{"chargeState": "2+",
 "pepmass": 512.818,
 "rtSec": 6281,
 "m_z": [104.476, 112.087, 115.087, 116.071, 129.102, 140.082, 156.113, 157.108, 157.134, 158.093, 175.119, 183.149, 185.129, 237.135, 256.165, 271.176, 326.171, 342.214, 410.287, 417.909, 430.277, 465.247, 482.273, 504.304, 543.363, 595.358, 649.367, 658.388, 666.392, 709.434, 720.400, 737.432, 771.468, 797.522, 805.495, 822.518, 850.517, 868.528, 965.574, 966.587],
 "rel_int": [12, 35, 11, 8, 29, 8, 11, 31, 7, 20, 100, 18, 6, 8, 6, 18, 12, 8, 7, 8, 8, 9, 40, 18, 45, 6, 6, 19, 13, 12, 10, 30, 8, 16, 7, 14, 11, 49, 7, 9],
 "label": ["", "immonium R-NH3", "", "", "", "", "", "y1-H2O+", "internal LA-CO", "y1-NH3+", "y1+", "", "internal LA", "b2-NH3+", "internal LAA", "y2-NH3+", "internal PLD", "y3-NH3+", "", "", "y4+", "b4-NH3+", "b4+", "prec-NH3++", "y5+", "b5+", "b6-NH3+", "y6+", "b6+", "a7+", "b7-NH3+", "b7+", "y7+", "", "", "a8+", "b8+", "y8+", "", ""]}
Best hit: RPLDLAALR - 0.99
Mods: none | Calculated mass: 1023.6189 Da | Matched intensity: 78% | Cleavages seen: 8 of 8 | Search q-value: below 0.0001 | Stretches of unproven order: none

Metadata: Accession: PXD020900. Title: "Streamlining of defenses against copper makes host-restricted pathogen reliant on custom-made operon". The sample originates from Bordetella bronchiseptica. Proteins were proteolysed with trypsin. Note that the instrument was Q Exactive.